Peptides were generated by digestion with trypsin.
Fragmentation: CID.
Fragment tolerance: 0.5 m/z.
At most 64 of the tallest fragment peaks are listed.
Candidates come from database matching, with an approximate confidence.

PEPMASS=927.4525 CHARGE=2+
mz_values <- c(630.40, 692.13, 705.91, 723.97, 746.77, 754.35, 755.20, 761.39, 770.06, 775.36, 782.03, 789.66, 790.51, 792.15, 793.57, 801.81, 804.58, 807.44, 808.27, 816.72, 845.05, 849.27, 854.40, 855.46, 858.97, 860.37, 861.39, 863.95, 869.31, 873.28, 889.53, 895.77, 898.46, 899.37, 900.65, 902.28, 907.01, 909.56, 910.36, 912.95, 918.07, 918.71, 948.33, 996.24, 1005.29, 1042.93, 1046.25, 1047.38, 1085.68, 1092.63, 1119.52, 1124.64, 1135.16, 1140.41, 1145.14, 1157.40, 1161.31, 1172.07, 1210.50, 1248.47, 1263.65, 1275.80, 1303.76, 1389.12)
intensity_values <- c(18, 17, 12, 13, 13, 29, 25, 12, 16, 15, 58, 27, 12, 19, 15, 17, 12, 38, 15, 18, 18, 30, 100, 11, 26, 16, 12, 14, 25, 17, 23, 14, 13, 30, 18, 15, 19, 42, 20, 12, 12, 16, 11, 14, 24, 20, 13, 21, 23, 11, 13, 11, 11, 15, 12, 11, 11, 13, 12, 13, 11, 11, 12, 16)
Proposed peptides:
1. RQFIFDVVNEGGESEK (very high)
Monoisotopic mass: 1852.8955 Da
Error: -2.7 ppm
Bond coverage: 7 of 15
Residues whose order the peaks leave open: R1-F5, G11-E15
Ion assignments:
- b5+, 692.13
- b6+, 807.44
- b6+ M+1, 808.27
- y8+, 849.27
- b15++, 854.40
- y9+, 948.33
- y10+, 1047.38
- b9+, 1119.52
- b10+, 1248.47